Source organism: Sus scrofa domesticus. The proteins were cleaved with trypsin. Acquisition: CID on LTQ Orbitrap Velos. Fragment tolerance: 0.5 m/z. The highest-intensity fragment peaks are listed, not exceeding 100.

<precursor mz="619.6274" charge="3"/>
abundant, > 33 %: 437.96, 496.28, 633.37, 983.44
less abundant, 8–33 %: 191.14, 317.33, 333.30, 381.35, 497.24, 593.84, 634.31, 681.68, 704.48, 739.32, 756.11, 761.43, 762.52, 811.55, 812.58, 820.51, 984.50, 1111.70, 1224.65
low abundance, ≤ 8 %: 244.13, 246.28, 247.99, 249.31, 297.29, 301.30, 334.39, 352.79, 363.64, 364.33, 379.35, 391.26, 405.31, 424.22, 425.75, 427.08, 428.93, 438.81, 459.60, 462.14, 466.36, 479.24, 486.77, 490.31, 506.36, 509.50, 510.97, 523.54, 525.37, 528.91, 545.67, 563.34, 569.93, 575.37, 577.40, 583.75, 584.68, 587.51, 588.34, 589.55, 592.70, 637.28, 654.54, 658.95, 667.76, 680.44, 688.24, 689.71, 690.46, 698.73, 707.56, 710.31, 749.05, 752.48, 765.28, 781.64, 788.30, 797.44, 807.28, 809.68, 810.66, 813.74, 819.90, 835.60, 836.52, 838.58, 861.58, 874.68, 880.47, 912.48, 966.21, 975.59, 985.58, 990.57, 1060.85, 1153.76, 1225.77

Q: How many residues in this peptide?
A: Residue count: 16.

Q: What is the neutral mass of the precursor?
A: First m/z − 1.00728, then × 3: 1855.860 Da.

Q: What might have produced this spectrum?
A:
1) AFQDRYSDLGAHYSAR (very high, 99%)

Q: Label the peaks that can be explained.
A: 191.14 a2+, 246.28 y2+, 317.33 y5++, 333.30 y3+, 381.35 y7++, 437.96 y8++, 496.28 y4+, 497.24 y4+ isotope, 633.37 y5+, 634.31 y5+ isotope, 681.68 b12++, 704.48 y6+, 756.11 y13++, 761.43 y7+, 819.90 y14++, 983.44 b8+, 984.50 b8+ isotope, 1224.65 b11+, 1225.77 b11+ isotope

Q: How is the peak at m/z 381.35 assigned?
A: m/z 381.35 is due to y7++, that is, the last 7 residues (GAHYSAR), charge 2+.

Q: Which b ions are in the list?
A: b8, b11 and b12.

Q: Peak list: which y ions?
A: y2, y3, y4, y5, y6, y7, y8, y13 and y14.

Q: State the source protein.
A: NADH dehydrogenase [ubiquinone] 1 beta subcomplex subunit 10 (A0A8D0R7A9), residues 261 to 276 (other genes whose proteins hold it: 2).